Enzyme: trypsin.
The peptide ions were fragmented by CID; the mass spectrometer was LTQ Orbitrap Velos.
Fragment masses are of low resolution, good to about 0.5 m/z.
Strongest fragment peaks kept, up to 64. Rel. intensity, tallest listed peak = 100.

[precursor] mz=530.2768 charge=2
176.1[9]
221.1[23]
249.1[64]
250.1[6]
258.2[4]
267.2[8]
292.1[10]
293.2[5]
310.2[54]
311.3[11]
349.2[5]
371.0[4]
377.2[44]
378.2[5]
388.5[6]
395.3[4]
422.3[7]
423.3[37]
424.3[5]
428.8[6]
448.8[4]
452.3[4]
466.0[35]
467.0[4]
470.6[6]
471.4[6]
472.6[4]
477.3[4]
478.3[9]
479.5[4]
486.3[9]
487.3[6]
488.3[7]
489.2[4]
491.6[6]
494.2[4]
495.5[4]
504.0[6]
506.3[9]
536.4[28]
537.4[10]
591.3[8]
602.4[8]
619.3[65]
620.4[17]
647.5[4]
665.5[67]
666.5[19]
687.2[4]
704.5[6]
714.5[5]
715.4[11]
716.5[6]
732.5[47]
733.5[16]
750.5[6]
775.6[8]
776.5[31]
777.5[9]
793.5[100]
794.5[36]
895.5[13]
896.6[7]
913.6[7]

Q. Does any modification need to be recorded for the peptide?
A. No, none.

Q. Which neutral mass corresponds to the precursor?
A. 1058.539 Da, calculated as (m/z − 1.00728) × 2.

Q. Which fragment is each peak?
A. b2-18 249.1 | b2 267.2 | y2-18 292.1 | y2 310.2 | b3-18 377.2 | b3 395.3 | y3 423.3 | y3 iso1 424.3 | y7(2+) 466.0 | b4-18 506.3 | y4 536.4 | y4 iso1 537.4 | b5-18 619.3 | y5 665.5 | y5 iso1 666.5 | b6-18 732.5 | b6-18 iso1 733.5 | b6 750.5 | y6-18 775.6 | y6-17 776.5 | y6-17 iso1 777.5 | y6 793.5 | y6 iso1 794.5 | b7-18 895.5 | b7-18 iso1 896.6

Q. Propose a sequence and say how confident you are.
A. EHQELIYK
Probability: 99%

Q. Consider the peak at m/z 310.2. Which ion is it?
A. Identity of m/z 310.2: y2 - the last 2 residues (YK), charge 1+.

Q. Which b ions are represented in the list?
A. b2, b3 and b6.

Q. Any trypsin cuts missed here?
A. No missed sites.